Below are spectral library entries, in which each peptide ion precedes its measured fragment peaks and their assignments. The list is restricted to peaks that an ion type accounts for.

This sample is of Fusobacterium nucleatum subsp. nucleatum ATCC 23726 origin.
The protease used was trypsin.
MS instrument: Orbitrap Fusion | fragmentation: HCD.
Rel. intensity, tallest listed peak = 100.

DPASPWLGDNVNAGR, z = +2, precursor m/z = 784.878
    1198.606  100 (y11)
    802.387  73 (y8)
    284.131  59 (b3)
    915.472  52 (y9)
    630.336  35 (y6)
    371.161  29 (b4)
    213.088  25 (b2)
    1101.552  22 (y10)
    266.115  16 (b3-H2O)
    185.092  16 (a2)
    353.150  15 (b4-H2O)
    1285.636  15 (y12)
    599.808  12 (y11 2+)
    745.365  9 (y7)
    417.224  8 (y4)
    159.091  7 (imm. W)
    175.119  6 (y1)
    169.097  6 (internal PA)
    397.225  6 (internal PWL)
    1181.589  6 (y11-NH3)
    1356.679  5 (y13)
    767.376  5 (b7)
    232.142  4 (y2)
    343.165  4 (a4)
    516.291  4 (y5)
    303.179  4 (y3)
    400.195  3 (y4-NH3)
    569.273  3 (internal PWLGD)
    450.203  3 (b5-H2O)
    613.310  3 (y6-NH3)
    141.102  2 (internal PA-CO)
    898.457  2 (y9-NH3)
    634.322  2 (y12-H2O 2+)
    1180.595  2 (y11-H2O)
    551.287  2 (y10 2+)
    1267.629  2 (y12-H2O)
    468.211  2 (b5)
    1268.610  2 (y12-NH3)
Estimated probability: 99%